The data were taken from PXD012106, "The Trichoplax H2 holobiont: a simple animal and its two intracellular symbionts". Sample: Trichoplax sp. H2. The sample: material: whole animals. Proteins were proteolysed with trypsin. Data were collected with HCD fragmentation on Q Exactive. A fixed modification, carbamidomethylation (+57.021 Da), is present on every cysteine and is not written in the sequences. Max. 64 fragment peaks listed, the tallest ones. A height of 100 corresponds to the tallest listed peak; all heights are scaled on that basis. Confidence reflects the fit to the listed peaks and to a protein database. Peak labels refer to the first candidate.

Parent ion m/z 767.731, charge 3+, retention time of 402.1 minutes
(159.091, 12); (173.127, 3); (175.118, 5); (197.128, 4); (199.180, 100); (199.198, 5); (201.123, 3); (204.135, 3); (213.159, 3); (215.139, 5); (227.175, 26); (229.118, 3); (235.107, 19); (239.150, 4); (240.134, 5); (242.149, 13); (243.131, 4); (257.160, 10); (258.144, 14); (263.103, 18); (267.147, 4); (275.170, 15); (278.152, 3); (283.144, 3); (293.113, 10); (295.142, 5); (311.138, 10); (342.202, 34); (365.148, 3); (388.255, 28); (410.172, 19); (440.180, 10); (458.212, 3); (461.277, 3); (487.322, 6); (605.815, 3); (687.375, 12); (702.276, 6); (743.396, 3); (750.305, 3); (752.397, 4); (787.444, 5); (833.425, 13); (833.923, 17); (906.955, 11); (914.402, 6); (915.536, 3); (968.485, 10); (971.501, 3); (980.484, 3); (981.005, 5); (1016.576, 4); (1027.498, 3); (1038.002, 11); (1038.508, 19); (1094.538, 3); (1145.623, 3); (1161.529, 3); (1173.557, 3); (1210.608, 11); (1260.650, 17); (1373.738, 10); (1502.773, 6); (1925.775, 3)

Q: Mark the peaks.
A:
275.170 y2 +QK
388.255 y3 +I
487.322 y4 +V
787.444 y6 +NW
915.536 y7 +K
1016.576 y8 +T
1145.623 y9 +E
1260.650 y10 +D
1373.738 y11 +I
687.375 y11++
1502.773 y12 +E
833.425 y13++ +Y
906.955 y14++ +F
980.484 y15++ +F
1038.002 y16++ +D
1094.538 y17++ +L
227.175 b2 +LL
342.202 b3 +D
257.160 y2-H2O
258.144 y2-NH3
971.501 y15-H2O++
199.180 a2
201.123 int. LD-CO
213.159 int. VI
215.139 int. EI-CO
229.118 int. LD
235.107 int. DF-CO
242.149 int. IQ
243.131 int. EI
263.103 int. DF
267.147 int. FF-CO
283.144 int. FY-CO
293.113 int. YE
295.142 int. FF
311.138 int. FY
410.172 int. DFF
440.180 int. FYE
159.091 imm W
833.923 y13++ M+1
1038.508 y16++ M+1

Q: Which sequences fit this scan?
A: LLDFFYEIDETKNWVIQK
ID confidence: secure, 99%

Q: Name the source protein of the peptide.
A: Spectrin beta chain (TRIADDRAFT_32414, B3SAT8, Trichoplax adhaerens), residues 938 to 955.